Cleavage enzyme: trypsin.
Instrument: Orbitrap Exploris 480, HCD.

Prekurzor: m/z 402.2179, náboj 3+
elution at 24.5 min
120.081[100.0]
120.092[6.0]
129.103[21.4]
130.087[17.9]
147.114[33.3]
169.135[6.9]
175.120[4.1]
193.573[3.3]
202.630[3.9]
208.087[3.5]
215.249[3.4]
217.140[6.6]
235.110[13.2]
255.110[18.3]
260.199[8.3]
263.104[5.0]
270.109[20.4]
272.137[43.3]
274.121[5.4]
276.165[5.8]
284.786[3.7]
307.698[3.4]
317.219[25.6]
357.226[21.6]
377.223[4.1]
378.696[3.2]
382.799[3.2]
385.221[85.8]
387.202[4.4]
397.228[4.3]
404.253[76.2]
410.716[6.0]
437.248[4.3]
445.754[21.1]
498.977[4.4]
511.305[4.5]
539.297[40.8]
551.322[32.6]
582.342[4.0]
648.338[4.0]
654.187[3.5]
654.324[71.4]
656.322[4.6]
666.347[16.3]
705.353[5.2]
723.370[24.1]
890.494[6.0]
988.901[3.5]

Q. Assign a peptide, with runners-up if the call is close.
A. DRLPGDFSGLK - near certain, 99%

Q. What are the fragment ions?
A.
  120.08 imm. F
  129.10 y1-H2O
  130.09 y1-NH3
  147.11 y1
  202.63 y4^2+
  235.11 int. FS
  255.11 b2-NH3
  260.20 y2
  263.10 int. DF
  270.11 int. PGD
  272.14 b2
  276.17 y5^2+
  317.22 y3
  357.23 a3
  385.22 b3
  404.25 y4
  410.72 y8^2+
  511.31 a5
  539.30 b5
  551.32 y5
  648.34 y6-H2O
  654.32 b6
  666.35 y6
  705.35 y7-H2O
  723.37 y7